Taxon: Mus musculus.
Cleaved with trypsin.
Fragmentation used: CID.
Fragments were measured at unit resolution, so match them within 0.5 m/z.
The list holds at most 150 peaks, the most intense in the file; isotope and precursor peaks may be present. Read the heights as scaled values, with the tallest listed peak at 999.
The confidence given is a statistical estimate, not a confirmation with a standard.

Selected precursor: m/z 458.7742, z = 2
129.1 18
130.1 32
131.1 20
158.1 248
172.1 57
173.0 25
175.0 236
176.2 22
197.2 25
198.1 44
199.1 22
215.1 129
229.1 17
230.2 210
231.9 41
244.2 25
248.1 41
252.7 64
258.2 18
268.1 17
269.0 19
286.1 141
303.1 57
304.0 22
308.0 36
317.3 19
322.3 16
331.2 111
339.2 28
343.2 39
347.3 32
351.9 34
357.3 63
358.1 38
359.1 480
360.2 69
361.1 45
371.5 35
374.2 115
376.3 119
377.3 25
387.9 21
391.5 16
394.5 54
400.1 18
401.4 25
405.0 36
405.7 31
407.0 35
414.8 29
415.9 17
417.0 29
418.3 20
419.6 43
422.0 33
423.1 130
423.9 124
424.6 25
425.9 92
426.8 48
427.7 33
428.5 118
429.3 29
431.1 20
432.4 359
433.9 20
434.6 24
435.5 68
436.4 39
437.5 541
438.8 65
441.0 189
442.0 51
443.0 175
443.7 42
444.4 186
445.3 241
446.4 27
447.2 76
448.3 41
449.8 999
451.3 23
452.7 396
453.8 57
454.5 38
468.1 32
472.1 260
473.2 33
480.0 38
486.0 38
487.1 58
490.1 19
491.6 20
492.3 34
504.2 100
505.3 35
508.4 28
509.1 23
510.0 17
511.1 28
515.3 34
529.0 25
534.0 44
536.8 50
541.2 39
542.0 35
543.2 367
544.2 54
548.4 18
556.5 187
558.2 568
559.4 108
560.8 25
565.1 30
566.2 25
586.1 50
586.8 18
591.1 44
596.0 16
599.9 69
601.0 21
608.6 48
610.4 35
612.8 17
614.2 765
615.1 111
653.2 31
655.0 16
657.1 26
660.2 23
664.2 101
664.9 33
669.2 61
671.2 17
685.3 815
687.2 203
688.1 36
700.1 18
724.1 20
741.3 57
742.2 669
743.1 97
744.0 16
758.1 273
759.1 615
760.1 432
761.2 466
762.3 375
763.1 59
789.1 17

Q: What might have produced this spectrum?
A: [+229.1629]-ELAAAGR (prob. 99%)

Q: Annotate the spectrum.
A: 175.0 y1; 231.9 y2; 303.1 y3; 374.2 y4; 445.3 y5; 558.2 y6; 359.1 b1; 472.1 b2; 543.2 b3; 614.2 b4; 685.3 b5; 742.2 b6; 158.1 y1-NH3; 286.1 y3-NH3; 541.2 y6-NH3; 331.2 a1; 515.3 a3; 449.8 precursor-H2O++; 360.2 b1 M+1; 446.4 y5 M+1; 473.2 b2 M+1; 544.2 b3 M+1; 615.1 b4 M+1; 743.1 b6 M+1